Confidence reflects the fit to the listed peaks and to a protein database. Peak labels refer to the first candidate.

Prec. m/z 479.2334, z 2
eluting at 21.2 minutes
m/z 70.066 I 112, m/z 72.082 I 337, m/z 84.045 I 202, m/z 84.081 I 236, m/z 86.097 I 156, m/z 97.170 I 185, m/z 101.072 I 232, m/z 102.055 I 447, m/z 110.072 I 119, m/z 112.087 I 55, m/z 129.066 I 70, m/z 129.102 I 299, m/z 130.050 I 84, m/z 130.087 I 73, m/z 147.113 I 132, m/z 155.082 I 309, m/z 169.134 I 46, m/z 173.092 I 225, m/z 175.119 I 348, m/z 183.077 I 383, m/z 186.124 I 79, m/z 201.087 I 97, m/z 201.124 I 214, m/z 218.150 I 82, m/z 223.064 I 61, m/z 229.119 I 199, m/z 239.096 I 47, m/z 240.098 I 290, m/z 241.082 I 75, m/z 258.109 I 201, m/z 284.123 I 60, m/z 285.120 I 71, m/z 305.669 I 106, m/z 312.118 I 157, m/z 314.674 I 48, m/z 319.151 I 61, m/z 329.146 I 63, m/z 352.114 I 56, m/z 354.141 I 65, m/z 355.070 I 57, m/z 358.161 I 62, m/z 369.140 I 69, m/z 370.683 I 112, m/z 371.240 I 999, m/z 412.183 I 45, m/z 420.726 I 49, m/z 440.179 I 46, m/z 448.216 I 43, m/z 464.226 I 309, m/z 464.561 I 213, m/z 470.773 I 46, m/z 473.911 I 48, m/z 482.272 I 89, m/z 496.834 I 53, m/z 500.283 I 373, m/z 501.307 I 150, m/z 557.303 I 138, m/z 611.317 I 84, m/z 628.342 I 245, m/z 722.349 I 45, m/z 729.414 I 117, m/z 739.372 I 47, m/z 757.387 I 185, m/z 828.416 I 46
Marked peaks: {"70.066": "P immonium", "72.082": "V immonium", "84.045": "E-H2O immonium", "101.072": "Q immonium", "102.055": "a1", "112.087": "R-NH3 immonium", "173.092": "a2", "175.119": "y1", "183.077": "b2-H2O", "201.087": "b2", "240.098": "internal-EQ-H2O", "258.109": "internal-EQ", "305.669": "y5-H2O²⁺", "312.118": "b3-H2O", "314.674": "y5²⁺", "329.146": "internal-AEQ", "370.683": "y6-NH3²⁺", "371.240": "y3", "440.179": "b4-H2O", "482.272": "y4-H2O", "500.283": "y4", "611.317": "y5-NH3", "628.342": "y5", "739.372": "y6-H2O", "757.387": "y6", "828.416": "y7"}
Putative IDs:
1. EAEQEPVR | 99%
Calculated monoisotopic mass: 956.4563 Da; Mass error: -4.3 ppm; From protein: Drosophila dodeca-satellite protein 1 (Dp1, Q9U982); Residues: 960-967

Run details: The specimen is from Drosophila melanogaster. Sample conditions: strain: S2R+; material: cells; genotype: control knockdown (lacZ dsRNA). Enzyme used for proteolysis: trypsin. Spectra were acquired by HCD fragmentation; the instrument was Q Exactive Plus.